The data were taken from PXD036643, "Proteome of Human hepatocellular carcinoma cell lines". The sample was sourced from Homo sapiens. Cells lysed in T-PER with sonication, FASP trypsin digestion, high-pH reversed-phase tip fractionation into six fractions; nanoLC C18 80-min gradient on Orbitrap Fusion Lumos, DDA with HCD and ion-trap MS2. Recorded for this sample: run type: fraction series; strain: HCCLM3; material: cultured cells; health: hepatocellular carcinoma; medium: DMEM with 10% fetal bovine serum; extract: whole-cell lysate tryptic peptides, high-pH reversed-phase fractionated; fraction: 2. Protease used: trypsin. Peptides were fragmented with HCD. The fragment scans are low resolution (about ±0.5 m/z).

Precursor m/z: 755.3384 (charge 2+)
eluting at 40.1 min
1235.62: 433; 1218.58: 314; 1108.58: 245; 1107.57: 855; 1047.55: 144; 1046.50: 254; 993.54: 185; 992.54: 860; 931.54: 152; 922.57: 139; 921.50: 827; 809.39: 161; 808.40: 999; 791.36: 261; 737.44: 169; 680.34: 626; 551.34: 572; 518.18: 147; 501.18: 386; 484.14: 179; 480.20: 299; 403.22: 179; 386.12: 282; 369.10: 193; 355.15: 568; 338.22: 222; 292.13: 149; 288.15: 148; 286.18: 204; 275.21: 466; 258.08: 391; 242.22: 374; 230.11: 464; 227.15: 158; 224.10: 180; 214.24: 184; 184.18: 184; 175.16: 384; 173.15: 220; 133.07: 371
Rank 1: C[Carbamidomethyl]NQDALQEAGTFR
Confidence: 0.99
Modified residues: carbamidomethylation on C1; Formula: C61H96N20O23S; Calculated monoisotopic mass: 1508.6678 Da; Intensity explained: 69%; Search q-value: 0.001; Protein: E3 ubiquitin-protein ligase RNF213 (RNF213, Q63HN8); Location: 3609-3621; Taxon: Homo sapiens; Precursor neutral mass: 1508.662 Da; Order taken from the database: C1-N2, G10-F12
Peak labels: 808.40 is y7 | 992.54 is y9 | 1107.57 is y10 | 921.50 is y8 | 680.34 is y6 | 551.34 is y5 | 275.21 is b2 | 1235.62 is y11 | 258.08 is b2-NH3 | 501.18 is b4-NH3 | 175.16 is y1 | 133.07 is a1 | 1218.58 is y11-NH3 | 480.20 is y4 | 386.12 is b3-NH3 | 791.36 is y7-NH3 | 1108.58 is y10 isotope | 993.54 is y9 isotope | 403.22 is b3 | 809.39 is y7 isotope | 518.18 is b4 | 922.57 is y8 isotope